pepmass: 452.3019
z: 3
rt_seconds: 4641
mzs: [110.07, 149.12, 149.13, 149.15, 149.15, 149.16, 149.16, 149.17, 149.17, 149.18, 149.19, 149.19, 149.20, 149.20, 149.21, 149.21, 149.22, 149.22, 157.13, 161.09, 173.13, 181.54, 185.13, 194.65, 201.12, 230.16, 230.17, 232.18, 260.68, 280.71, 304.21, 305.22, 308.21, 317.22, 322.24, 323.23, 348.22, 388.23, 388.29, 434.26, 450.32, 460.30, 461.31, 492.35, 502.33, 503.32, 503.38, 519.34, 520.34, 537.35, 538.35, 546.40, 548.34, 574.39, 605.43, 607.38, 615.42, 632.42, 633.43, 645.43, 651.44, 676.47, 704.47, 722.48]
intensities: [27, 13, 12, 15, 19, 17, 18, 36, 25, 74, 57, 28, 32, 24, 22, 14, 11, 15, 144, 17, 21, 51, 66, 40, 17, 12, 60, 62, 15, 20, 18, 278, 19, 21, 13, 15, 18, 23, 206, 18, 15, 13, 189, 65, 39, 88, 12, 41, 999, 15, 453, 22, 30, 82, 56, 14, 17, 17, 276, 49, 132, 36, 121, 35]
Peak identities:
mz,ion
538.35,y2
651.44,y3
722.48,y4
520.34,b2
260.68,b2²⁺
633.43,b3
317.22,b3²⁺
704.47,b4
502.33,b2-H2O
503.32,b2-NH3
615.42,b3-H2O
308.21,b3-H2O²⁺
492.35,a2
605.43,a3
676.47,a4
157.13,internal LA-CO
173.13,internal LS-CO
185.13,internal LA
201.12,internal LS
546.40,internal K[+304.2071]L
305.22,whole tag
Candidate: SK[+304.2071]LALSK[+304.2071]
P(correct): 80%
Alternative assignments: another sequence or form - 20%

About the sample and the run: Sampled organism(s): Mus musculus. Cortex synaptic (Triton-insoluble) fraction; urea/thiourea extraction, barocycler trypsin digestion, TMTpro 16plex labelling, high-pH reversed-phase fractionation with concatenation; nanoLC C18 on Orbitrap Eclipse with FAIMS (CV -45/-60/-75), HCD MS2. Conditions of this sample: strain: Ts65Dn x B6C3F1 offspring; material: cerebral cortex synaptic fraction; extract: Triton-insoluble synaptic fraction. Protein digestion was performed with trypsin.